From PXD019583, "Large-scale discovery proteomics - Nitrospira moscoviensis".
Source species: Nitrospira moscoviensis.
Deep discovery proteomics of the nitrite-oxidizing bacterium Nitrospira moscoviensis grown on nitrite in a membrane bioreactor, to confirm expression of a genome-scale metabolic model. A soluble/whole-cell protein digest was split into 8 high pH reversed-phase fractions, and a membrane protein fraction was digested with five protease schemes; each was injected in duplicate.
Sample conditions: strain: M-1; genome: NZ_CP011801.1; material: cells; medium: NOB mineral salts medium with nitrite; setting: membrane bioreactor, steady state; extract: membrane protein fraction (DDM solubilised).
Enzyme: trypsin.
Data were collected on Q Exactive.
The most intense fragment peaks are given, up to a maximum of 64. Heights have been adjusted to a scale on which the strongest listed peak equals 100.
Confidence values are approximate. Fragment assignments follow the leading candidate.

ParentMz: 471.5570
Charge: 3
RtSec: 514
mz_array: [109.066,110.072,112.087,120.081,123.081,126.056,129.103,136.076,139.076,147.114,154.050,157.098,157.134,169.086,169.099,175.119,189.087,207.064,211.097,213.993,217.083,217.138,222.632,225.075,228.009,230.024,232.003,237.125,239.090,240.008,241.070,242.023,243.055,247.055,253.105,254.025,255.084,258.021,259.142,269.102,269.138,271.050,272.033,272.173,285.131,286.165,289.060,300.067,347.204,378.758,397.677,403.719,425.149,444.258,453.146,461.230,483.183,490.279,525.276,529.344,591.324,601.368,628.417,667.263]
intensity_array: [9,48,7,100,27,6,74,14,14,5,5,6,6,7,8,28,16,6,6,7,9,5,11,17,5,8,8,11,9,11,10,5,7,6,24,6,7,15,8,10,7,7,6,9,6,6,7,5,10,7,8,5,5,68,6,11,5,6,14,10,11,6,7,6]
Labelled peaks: 120.081 imm. F; 444.258 y4; 110.072 imm. H; 175.119 y1; 189.087 a2; 591.324 y5; 222.632 y4²⁺; 347.204 y3; 217.083 b2; 259.142 y2-NH3; 169.099 PA internal; 112.087 imm. R-NH3; 667.263 b6-H2O; 483.183 b4
Putative peptide: SEEHTTHFPATR
Chance of being right: 0.99
Also possible: none found
Explained intensity: 40%
Bond coverage: 6 of 11
Source protein: UPF0114 protein NITMOv2_0509 (NITMOv2_0509, A0A0K2G7P5)
Location: 2-13
Taxon: Nitrospira moscoviensis
Observed mass: 1411.649 Da